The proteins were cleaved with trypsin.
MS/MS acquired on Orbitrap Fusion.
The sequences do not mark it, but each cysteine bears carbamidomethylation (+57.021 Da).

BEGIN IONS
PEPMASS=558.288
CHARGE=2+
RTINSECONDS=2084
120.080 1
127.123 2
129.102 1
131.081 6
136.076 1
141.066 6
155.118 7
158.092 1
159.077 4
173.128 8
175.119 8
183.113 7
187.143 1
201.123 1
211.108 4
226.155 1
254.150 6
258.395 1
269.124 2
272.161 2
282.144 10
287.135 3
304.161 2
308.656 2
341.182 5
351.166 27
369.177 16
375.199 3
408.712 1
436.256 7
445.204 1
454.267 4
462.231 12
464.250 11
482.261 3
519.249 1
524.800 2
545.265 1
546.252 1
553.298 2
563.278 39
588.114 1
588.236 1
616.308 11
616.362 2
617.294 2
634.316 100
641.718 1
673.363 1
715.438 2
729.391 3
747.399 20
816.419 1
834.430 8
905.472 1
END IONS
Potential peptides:
#1 (pyro)-QVASIATSAER (prob. 0.99)
PTMs: cyclisation to pyroglutamate on the N-terminus; Molecular formula: C46H78N14O18; Theoretical neutral mass: 1114.5619 Da; Explained intensity: 90%; Cleavages seen: 9 of 10; Residues whose order the peaks leave open: Q1-V2
Annotated peaks: 634.316 y6 | 563.278 y5 | 351.166 b4-H2O | 747.399 y7 | 369.177 b4 | 462.231 y4 | 464.250 b5-H2O | 616.308 y6-H2O | 282.144 b3 | 175.119 y1 | 834.430 y8 | 173.128 internal SI-CO | 183.113 a2 | 141.066 internal AS-H2O | 254.150 a3 | 131.081 internal AS-CO | 341.182 a4 | 159.077 internal AS | 454.267 a5 | 211.108 b2 | 482.261 b5 | 287.135 y2-NH3 | 375.199 y3 | 729.391 y7-H2O | 304.161 y2 | 617.294 y6-NH3 | 308.656 y6-H2O^2 | 553.298 b6 | 272.161 internal ASI | 546.252 y5-NH3 | 545.265 y5-H2O | 905.472 y9 | 816.419 y8-H2O | 201.123 internal SI | 158.092 y1-NH3 | 445.204 y4-NH3 | 408.712 y8-H2O^2